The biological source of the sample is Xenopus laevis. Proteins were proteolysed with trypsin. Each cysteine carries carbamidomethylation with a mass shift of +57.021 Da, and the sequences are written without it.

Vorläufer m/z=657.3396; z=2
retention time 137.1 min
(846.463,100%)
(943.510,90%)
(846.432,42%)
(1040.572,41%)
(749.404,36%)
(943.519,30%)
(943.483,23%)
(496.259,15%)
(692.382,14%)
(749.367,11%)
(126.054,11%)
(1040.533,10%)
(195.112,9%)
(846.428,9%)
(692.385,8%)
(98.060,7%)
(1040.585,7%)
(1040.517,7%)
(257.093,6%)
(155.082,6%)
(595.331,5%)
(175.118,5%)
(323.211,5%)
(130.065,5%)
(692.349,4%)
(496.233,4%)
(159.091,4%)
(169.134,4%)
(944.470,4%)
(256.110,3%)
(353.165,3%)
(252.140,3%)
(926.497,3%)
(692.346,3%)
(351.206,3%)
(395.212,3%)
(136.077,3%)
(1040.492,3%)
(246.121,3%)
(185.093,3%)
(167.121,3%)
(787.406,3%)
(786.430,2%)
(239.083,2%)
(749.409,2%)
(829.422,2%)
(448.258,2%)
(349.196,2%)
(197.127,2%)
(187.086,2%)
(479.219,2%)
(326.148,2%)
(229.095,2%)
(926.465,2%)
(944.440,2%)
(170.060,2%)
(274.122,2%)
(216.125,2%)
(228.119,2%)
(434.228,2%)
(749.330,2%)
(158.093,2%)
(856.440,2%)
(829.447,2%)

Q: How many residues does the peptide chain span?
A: 12 amino acid residues.

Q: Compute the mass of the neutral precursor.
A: 1312.665 Da, found by subtracting 1.00728 from the m/z and multiplying the difference by 2.

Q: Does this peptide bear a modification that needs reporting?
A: No, there is none to report.

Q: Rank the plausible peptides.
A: WSPPPGPVTGYR
Match confidence: high, 99%

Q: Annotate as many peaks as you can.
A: immonium Y 136.077, internal PG 155.082, y1-17 158.093, immonium W 159.091, internal PP-28 167.121, internal PV-28 169.134, y1 175.118, internal SP 185.093, internal PP 195.112, internal PV 197.127, a2 246.121, internal PPG 252.140, b2-18 256.110, b2 274.122, internal PPPG 349.196, internal PGPV 351.206, b3-18 353.165, y3 395.212, internal PPGPV 448.258, y4-17 479.219, y4 496.259, y5 595.331, y6 692.382, y7 749.404, y8-17 829.422, y8 846.463, y9-17 926.465, y9 943.510, y10 1040.572